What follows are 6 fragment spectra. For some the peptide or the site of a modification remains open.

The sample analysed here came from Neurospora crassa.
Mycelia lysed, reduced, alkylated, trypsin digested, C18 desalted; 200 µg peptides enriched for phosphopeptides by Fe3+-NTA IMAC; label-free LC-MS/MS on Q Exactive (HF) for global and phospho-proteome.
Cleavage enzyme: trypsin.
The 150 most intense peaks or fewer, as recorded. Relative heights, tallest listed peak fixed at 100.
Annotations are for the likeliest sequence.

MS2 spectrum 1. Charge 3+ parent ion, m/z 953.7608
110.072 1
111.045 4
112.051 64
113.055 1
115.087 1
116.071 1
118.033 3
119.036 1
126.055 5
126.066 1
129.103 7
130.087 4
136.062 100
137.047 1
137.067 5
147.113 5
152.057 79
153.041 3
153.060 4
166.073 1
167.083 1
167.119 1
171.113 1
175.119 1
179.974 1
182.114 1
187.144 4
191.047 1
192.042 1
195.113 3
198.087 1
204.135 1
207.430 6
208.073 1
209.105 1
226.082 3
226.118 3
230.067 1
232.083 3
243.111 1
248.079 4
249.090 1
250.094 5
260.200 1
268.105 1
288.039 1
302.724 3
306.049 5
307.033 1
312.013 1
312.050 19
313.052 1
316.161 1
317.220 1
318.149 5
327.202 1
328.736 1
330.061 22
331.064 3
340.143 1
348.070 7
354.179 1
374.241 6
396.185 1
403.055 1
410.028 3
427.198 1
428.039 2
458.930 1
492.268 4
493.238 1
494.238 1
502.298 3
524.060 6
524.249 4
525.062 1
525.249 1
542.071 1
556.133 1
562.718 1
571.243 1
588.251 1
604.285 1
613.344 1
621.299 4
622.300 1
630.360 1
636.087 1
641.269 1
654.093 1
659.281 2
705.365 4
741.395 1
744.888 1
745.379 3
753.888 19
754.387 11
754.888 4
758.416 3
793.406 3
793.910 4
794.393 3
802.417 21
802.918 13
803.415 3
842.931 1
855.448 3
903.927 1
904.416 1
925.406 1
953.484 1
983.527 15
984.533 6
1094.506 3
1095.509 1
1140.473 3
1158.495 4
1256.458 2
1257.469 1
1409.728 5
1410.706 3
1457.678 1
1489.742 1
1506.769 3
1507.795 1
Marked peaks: 147.113 [y1], 260.200 [y2], 317.220 [y3], 374.241 [y4], 502.298 [y5], 630.360 [y6], 758.416 [y7], 983.527 [y9], 492.268 [y9++], 1409.728 [y13], 705.365 [y13++], 1506.769 [y14], 753.888 [y14++], 802.417 [y15++], 249.090 [b2], 588.251 [b5], 659.281 [b6], 1256.458 [b11], 129.103 [y1-H2O], 130.087 [y1-NH3], 741.395 [y7-NH3], 1489.742 [y14-NH3], 744.888 [y14-H2O++], 745.379 [y14-NH3++], 793.406 [y15-H2O++], 793.910 [y15-NH3++], 524.249 [b5-CH4SO], 641.269 [b6-H2O], 1158.495 [b11-H3PO4], 243.111 [int QGG], 354.179 [int QPQ], 493.238 [int PPPSN], 621.299 [int PPPSNQ], 110.072 [imm. H], 525.249 [b5-CH4SO isotope], 622.300 [int PPPSNQ isotope], 754.387 [y14++ isotope], 754.888 [y14++ 2nd isotope], 802.918 [y15++ isotope], 803.415 [y15++ 2nd isotope], 984.533 [y9 isotope], 1257.469 [b11 isotope]
ID: TM(ox)THTATS(ph)NTNPPPSNQPQQQQGGIK (0.35); else TM(ox)THTAT(ph)SNTNPPPSNQPQQQQGGIK (0.25); else TM(ox)THTATSNT(ph)NPPPSNQPQQQQGGIK (0.20); else T(ph)M(ox)THTATSNTNPPPSNQPQQQQGGIK (0.05)
These differ only in where the modification sits.

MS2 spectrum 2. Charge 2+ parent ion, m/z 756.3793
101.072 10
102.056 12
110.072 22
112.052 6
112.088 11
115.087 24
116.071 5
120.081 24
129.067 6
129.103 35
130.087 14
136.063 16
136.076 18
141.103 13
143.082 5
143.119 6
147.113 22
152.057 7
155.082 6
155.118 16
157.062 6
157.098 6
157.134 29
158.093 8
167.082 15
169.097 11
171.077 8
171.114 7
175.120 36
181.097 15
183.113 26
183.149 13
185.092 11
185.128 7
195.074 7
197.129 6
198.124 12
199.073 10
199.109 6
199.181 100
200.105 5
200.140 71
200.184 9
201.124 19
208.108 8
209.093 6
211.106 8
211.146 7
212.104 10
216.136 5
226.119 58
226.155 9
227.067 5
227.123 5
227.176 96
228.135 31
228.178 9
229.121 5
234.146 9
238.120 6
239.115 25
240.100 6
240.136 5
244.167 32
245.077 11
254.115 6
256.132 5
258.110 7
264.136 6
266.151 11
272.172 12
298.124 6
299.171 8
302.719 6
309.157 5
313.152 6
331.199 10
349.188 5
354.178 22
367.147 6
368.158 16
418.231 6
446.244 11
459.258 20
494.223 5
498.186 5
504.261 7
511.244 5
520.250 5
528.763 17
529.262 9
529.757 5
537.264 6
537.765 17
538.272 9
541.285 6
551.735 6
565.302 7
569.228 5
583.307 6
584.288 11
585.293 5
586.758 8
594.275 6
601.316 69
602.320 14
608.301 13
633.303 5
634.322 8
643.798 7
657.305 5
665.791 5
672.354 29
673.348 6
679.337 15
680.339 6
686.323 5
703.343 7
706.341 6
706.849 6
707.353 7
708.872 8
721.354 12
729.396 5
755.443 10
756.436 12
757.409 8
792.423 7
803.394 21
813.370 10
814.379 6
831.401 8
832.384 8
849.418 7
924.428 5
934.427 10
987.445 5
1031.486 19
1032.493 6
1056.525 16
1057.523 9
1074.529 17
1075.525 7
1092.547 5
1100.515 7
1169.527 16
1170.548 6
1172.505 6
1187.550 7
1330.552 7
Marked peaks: 147.113 [y1], 244.167 [y2], 331.199 [y3], 418.231 [y4], 565.302 [y5], 1172.505 [y10], 586.758 [y10++], 227.176 [b2], 129.103 [y1-H2O], 130.087 [y1-NH3], 226.155 [y2-H2O], 634.322 [y6-H3PO4], 721.354 [y7-H3PO4], 849.418 [y8-H3PO4], 1074.529 [y10-H3PO4], 537.765 [y10-H3PO4++], 199.181 [a2], 354.178 [int PQQ], 101.072 [imm. Q], 120.081 [imm. F], 200.184 [a2 isotope], 228.178 [b2 isotope], 538.272 [y10-H3PO4++ isotope], 1075.525 [y10-H3PO4 isotope]
ID: LIIPQQSS(ph)FSSPK (0.70); else LIIPQQS(ph)SFSSPK (0.20); else LIIPQQSSFS(ph)SPK (0.05)
These differ only in where the modification sits.

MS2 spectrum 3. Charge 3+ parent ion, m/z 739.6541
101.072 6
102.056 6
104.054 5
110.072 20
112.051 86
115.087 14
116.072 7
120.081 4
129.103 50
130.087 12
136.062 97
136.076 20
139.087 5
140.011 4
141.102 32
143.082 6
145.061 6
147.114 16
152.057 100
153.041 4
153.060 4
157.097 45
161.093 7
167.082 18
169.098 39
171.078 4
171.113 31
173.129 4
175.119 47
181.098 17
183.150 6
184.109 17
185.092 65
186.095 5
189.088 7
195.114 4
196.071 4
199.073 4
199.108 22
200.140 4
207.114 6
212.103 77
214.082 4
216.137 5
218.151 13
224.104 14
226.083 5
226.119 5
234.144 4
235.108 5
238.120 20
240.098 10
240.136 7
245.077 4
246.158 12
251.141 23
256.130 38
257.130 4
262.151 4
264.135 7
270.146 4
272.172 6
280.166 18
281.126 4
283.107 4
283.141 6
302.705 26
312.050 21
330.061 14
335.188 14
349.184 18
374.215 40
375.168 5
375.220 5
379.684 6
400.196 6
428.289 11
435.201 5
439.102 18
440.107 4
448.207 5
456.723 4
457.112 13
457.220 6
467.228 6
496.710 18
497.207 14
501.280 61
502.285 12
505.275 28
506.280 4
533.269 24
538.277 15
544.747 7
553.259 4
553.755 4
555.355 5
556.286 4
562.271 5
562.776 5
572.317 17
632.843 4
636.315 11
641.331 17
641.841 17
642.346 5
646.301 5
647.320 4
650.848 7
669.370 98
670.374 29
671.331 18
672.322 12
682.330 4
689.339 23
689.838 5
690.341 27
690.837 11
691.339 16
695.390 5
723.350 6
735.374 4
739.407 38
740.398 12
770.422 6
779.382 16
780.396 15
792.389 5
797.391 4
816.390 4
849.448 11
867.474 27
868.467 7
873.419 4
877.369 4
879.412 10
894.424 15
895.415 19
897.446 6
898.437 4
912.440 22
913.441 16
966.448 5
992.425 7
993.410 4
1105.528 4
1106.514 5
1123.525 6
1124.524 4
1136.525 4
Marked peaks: 175.119 [y1], 262.151 [y2], 501.280 [y5], 251.141 [y5++], 572.317 [y6], 669.370 [y7], 335.188 [y7++], 770.422 [y8], 867.474 [y9], 189.088 [b2], 562.271 [y12-NH3++], 171.078 [b2-H2O], 161.093 [a2], 502.285 [y5 isotope], 562.776 [y12-NH3++ isotope], 670.374 [y7 isotope]
ID: TSS(ph)PLS(ph)KTDSDAPTPAPAASR (0.30); else TSS(ph)PLSKTDS(ph)DAPTPAPAASR (0.30); else TSS(ph)PLSKT(ph)DSDAPTPAPAASR (0.10); else TSSPLS(ph)KTDS(ph)DAPTPAPAASR (0.05)
These differ only in where the modification sits.

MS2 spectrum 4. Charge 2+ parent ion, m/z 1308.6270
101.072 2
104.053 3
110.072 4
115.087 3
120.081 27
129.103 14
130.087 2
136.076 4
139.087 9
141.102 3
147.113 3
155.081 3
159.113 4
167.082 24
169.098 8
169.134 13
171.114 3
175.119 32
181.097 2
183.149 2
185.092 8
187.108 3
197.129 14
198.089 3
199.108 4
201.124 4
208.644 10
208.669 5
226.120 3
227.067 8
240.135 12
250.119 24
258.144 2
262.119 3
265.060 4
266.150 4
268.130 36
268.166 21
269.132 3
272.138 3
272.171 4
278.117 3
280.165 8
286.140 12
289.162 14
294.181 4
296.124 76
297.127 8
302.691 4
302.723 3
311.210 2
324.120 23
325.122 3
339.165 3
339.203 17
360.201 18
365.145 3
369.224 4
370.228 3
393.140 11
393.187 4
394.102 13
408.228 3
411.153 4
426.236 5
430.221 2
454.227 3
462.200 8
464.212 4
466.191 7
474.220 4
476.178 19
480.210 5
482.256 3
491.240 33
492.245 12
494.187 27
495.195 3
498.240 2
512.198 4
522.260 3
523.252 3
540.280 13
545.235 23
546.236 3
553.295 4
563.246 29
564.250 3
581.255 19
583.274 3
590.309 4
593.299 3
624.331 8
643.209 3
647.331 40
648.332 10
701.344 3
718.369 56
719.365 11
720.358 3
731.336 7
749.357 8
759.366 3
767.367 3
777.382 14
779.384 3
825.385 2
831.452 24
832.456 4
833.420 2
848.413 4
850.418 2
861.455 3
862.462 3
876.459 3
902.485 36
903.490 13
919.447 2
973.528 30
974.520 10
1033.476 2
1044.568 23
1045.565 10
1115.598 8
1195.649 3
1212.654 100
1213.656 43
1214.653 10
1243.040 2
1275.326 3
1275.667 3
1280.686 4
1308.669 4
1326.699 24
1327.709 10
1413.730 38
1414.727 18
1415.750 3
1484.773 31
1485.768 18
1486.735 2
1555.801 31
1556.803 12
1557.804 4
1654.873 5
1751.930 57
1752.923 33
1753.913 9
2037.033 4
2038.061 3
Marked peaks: 175.119 [y1], 289.162 [y2], 360.201 [y3], 491.240 [y4], 590.309 [y5], 647.331 [y6], 718.369 [y7], 831.452 [y8], 902.485 [y9], 973.528 [y10], 1044.568 [y11], 1115.598 [y12], 1212.654 [y13], 1326.699 [y14], 1413.730 [y15], 1484.773 [y16], 1555.801 [y17], 1654.873 [y18], 1751.930 [y19], 876.459 [y19++], 272.138 [y2-NH3], 701.344 [y7-NH3], 169.098 [b2-H3PO4], 266.150 [b3-H3PO4], 767.367 [b8-H3PO4], 167.082 [int PS-H2O], 169.134 [int VP-CO], 171.114 [int VA], 181.097 [int TP-H2O], 185.092 [int PS], 197.129 [int VP], 199.108 [int TP], 240.135 [int PAA], 268.130 [int PST-H2O], 268.166 [int PVA], 286.140 [int PST], 339.203 [int PVAA], 426.236 [int PVAAS], 540.280 [int PVAASN], 553.295 [int PSTPVA], 104.053 [imm. M], 269.132 [int PST-H2O isotope], 492.245 [y4 isotope], 648.332 [y6 isotope], 832.456 [y8 isotope], 903.490 [y9 isotope], 1045.565 [y11 isotope], 1213.656 [y13 isotope], 1214.653 [y13 2nd isotope], 1327.709 [y14 isotope], 1414.727 [y15 isotope], 1485.768 [y16 isotope], 1556.803 [y17 isotope], 1557.804 [y17 2nd isotope], 1752.923 [y19 isotope], 1753.913 [y19 2nd isotope]
ID: S(ph)VPSEPSTPVAASNPAAAAIAGVMANR (0.60); else SVPS(ph)EPSTPVAASNPAAAAIAGVMANR (0.30)
These differ only in where the modification sits.

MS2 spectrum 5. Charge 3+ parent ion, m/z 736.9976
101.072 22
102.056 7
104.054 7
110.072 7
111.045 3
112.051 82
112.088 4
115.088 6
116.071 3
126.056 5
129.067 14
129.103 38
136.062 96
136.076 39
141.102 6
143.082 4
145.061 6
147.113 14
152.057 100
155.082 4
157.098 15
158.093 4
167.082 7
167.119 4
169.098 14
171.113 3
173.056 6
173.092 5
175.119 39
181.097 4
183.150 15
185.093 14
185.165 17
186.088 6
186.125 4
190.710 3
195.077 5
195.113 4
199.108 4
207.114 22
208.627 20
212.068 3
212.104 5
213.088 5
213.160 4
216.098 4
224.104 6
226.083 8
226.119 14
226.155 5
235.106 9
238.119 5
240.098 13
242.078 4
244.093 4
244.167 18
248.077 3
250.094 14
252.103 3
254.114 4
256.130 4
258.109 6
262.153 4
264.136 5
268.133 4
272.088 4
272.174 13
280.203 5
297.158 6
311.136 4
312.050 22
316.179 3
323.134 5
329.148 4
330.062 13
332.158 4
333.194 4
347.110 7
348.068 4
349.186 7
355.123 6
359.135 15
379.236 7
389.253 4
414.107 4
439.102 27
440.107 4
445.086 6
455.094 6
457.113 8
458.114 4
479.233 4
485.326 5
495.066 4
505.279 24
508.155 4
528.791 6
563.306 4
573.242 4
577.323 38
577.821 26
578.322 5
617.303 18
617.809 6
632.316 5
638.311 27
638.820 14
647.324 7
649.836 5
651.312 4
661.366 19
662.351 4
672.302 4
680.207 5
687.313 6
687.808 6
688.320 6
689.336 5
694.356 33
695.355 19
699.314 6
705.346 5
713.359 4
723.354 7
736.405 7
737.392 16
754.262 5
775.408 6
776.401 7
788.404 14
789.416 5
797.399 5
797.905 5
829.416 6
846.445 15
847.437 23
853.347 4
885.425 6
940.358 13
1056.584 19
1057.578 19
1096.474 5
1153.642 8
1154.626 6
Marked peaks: 147.113 [y1], 389.253 [y3], 661.366 [y6], 775.408 [y7], 846.445 [y8], 1056.584 [y10], 528.791 [y10++], 1153.642 [y11], 577.323 [y11++], 173.056 [b2], 129.103 [y1-H2O], 829.416 [y8-NH3], 242.078 [b3-H2O], 145.061 [a2], 577.821 [y11++ isotope], 578.322 [y11++ 2nd isotope], 1057.578 [y10 isotope]
ID: DGSDSPSGSVS(ph)PPIANGTNNKK (0.35); else DGSDS(ph)PSGSVSPPIANGTNNKK (0.25); else DGSDSPSGS(ph)VSPPIANGTNNKK (0.10); else DGSDSPS(ph)GSVSPPIANGTNNKK (0.10)
These differ only in where the modification sits.

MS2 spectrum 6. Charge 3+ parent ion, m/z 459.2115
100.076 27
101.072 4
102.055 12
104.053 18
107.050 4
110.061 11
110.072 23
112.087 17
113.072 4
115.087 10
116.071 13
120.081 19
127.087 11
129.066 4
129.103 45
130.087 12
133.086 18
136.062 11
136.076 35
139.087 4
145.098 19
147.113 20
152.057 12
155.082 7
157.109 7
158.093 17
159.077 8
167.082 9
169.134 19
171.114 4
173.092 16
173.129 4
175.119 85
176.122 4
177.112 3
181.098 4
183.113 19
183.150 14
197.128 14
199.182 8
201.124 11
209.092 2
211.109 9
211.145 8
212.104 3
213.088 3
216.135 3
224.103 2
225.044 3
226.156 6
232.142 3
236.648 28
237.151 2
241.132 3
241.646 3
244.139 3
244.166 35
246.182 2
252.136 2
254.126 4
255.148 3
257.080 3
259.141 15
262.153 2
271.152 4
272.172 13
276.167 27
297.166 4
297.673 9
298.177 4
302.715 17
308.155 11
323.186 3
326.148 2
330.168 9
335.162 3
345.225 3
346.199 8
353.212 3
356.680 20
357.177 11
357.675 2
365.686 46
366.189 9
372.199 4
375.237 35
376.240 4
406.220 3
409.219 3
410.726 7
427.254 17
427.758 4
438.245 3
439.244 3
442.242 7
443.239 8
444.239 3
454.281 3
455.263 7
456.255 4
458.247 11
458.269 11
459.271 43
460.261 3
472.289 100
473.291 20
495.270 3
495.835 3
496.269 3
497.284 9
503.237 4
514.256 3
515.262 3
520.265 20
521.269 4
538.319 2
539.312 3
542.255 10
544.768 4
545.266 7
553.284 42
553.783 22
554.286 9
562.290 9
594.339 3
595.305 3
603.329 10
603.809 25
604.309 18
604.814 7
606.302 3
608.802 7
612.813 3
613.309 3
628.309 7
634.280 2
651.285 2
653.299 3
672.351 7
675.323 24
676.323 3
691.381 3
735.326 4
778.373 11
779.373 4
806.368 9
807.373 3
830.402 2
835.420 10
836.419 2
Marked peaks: 175.119 [y1], 276.167 [y2], 375.237 [y3], 472.289 [y4], 236.648 [y4++], 603.329 [y5], 173.092 [b2], 443.239 [b4], 606.302 [b5], 157.109 [y1-H2O], 158.093 [y1-NH3], 454.281 [y4-H2O], 455.263 [y4-NH3], 672.351 [y6-H3PO4], 835.420 [y7-H3PO4], 553.284 [y9-H3PO4++], 603.809 [y10-H3PO4++], 155.082 [b2-H2O], 675.323 [b6-H3PO4], 806.368 [b7-H3PO4], 145.098 [a2], 259.141 [a3], 169.134 [int PV-CO], 173.129 [int VT-CO], 183.113 [int VT-H2O], 197.128 [int PV], 201.124 [int VT], 271.152 [int NR], 298.177 [int PVT], 372.199 [int TNR], 104.053 [imm. M], 112.087 [imm. R-NH3], 136.076 [imm. Y], 176.122 [y1 isotope], 237.151 [y4++ isotope], 376.240 [y3 isotope], 444.239 [b4 isotope], 473.291 [y4 isotope], 553.783 [y9-H3PO4++ isotope], 554.286 [y9-H3PO4++ 2nd isotope], 604.309 [y10-H3PO4++ isotope], 604.814 [y10-H3PO4++ 2nd isotope], 676.323 [b6-H3PO4 isotope], 807.373 [b7-H3PO4 isotope], 836.419 [y7-H3PO4 isotope]
ID: ATNRYS(ph)MPVTR (0.99)
Mods: phosphorylation on S6; Precursor mass error: +0.8 ppm; Bond coverage: 8 of 10